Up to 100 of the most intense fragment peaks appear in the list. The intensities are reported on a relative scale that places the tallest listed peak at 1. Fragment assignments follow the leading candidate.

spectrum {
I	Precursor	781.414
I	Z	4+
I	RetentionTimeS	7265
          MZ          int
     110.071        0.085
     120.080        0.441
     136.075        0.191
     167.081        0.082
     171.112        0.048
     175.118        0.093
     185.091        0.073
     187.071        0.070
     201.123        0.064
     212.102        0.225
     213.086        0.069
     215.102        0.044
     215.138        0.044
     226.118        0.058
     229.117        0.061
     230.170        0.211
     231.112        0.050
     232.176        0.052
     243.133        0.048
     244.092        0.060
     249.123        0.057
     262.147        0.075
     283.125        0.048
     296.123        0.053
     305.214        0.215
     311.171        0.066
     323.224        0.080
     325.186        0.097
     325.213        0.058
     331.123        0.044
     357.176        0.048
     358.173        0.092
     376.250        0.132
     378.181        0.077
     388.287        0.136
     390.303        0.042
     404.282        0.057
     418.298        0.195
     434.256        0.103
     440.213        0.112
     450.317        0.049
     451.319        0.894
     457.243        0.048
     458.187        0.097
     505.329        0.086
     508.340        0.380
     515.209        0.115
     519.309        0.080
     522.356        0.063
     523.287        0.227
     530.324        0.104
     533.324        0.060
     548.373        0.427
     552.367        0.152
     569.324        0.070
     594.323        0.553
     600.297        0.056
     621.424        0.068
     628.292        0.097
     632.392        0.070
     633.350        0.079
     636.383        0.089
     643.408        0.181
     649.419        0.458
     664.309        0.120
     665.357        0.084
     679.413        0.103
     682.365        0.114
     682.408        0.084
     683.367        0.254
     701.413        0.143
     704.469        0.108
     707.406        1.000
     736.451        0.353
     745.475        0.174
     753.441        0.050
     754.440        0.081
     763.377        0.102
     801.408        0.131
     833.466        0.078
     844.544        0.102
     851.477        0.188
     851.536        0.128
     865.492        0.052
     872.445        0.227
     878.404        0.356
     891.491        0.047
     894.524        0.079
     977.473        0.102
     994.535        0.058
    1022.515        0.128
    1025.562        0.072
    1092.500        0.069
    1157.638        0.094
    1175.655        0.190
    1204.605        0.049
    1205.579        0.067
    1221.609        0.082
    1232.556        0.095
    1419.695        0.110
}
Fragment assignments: 451.319: y1, 552.367: y2, 649.419: y3, 325.213: y3²⁺, 736.451: y4, 851.477: y5, 1175.655: y8, 376.250: b1, 523.287: b2, 594.323: b3, 707.406: b4, 891.491: b6, 1221.609: b10, 632.392: y3-NH3, 833.466: y5-H2O, 1157.638: y8-H2O, 530.324: b3-CH4SO, 643.408: b4-CH4SO, 679.413: a4, 244.092: int GEG, 325.186: int PNI, 331.123: int SGEG, 357.176: int GEGL, 440.213: int PNID, 458.187: int PSSGE, 515.209: int PSSGEG, 120.080: immonium F, 305.214: whole tag
Best match: [+304.2071]-AM[+15.9949]ALPSSGEGLAFFTFPNIDSPTK[+304.2071], 0.99
PTMs: a TMTpro tag on the N-terminus, oxidation on M2 and a TMTpro tag on K24
Formula: C130[13C]14H222N28[15N]4O42S
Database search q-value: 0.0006
Species: Mus musculus
Neutral mass: 3121.627 Da

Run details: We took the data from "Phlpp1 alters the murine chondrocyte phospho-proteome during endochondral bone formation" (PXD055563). Sample: Mus musculus. Digest: trypsin. Instrument: Orbitrap Fusion Lumos.